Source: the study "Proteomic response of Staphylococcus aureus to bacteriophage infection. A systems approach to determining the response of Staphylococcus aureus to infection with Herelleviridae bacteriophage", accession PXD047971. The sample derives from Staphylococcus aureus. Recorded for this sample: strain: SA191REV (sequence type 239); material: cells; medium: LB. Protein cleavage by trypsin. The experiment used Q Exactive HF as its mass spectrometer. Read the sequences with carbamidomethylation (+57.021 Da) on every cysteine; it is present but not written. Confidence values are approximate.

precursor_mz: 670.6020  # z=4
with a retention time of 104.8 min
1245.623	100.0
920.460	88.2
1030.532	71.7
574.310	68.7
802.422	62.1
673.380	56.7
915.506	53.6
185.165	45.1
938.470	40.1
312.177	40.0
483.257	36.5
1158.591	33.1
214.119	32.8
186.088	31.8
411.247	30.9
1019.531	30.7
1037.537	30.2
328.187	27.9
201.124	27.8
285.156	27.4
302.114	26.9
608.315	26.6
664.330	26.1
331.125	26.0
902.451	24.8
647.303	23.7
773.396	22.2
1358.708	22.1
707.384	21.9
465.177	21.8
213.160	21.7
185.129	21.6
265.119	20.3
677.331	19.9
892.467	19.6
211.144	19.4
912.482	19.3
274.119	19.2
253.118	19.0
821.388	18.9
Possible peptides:
1) VSGGLHGVGSSVVNALSQDLEVYVHR, probability 99%
Mods: none
Formula: C116H187N35O38
Calculated monoisotopic mass: 2678.3776 Da
Intensity explained: 69%
Backbone bonds with an ion: 14 of 25
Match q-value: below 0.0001
Measured neutral mass: 2678.379 Da
Explained peaks: 185.129 int(AL) | 186.088 int(NA) | 201.124 int(LS) | 214.119 int(VN) | 285.156 int(VNA) | 312.177 y2 | 331.125 int(SQD) | 411.247 y3 | 574.310 y4 | 608.315 b7 | 673.380 y5 | 707.384 b8 | 802.422 y6 | 915.506 y7 | 920.460 b11-18 | 938.470 b11 | 1019.531 b12-18 | 1030.532 y8 | 1037.537 b12 | 1158.591 y9 | 1245.623 y10 | 1358.708 y11